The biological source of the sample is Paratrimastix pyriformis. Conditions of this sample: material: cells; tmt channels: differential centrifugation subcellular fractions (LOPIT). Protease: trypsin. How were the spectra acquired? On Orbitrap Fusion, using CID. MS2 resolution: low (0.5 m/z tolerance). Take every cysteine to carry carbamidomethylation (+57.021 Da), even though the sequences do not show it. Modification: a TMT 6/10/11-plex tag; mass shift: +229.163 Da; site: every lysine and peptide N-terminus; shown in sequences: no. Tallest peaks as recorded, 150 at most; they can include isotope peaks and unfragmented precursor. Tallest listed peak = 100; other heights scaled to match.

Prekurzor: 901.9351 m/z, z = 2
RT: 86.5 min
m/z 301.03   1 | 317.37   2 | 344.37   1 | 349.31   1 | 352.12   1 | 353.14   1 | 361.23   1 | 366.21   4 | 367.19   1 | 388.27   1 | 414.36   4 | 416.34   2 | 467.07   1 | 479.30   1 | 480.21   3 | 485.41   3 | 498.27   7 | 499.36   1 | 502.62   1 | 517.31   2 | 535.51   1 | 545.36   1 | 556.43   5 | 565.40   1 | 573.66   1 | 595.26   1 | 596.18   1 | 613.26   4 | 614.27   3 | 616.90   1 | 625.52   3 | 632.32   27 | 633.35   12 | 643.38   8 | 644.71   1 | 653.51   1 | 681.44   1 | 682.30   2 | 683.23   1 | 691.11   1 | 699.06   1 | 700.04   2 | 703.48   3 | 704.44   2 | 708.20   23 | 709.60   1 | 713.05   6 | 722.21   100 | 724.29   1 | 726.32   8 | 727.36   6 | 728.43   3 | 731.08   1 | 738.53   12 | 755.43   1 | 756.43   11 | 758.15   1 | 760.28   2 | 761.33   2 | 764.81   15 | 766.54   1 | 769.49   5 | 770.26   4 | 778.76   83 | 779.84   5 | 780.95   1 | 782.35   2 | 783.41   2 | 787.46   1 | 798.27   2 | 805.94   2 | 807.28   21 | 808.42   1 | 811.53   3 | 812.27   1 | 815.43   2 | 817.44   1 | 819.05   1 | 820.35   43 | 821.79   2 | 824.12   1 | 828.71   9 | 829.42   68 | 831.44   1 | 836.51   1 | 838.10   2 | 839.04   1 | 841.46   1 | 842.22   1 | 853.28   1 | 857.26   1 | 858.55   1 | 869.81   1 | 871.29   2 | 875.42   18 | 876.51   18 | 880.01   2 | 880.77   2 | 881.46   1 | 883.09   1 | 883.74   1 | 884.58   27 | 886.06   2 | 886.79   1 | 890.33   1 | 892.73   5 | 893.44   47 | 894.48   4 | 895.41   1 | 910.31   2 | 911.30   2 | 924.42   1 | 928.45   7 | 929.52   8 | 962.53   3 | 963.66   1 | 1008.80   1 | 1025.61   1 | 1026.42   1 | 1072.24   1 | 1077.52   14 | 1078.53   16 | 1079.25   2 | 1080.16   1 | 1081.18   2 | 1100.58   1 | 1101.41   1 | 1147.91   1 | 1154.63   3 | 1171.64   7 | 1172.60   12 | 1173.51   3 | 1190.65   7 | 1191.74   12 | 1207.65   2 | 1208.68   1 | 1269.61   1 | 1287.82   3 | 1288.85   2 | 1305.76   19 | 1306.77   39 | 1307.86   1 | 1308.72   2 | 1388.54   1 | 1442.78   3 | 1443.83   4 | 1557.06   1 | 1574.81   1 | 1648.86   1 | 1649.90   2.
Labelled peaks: b2 (416.34), y4-H2O (480.21), y4 (498.27), b3 (517.31), y5 (613.26), b4 (632.32), b4 13C (633.35), b5 (703.48), b5 13C (704.44), b12++ (722.21), y6 (726.32), b13++ (778.76), b7 (875.42), y8 (928.45), b8 (962.53), b8 13C (963.66), b9 (1077.52), y11 (1171.64), b10-H2O (1172.60), b10-H2O 13C (1173.51), b10 (1190.65), b11 (1305.76), b12 (1442.78)
Possible peptides:
1. SVTDAGDSDIDHLTQ, 99%
Molecular formula: C71[13C]4H120N19[15N]O31
Error: +1.3 ppm
Share of listed intensity explained: 38%
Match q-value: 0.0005
Protein: 60S ribosomal protein L30 (PAPYR_9459, A0ABQ8UCE6)
Taxon: Paratrimastix pyriformis
Observed mass: 1801.856 Da
Order taken from the database: S1-V2, G6-D7, T14-Q15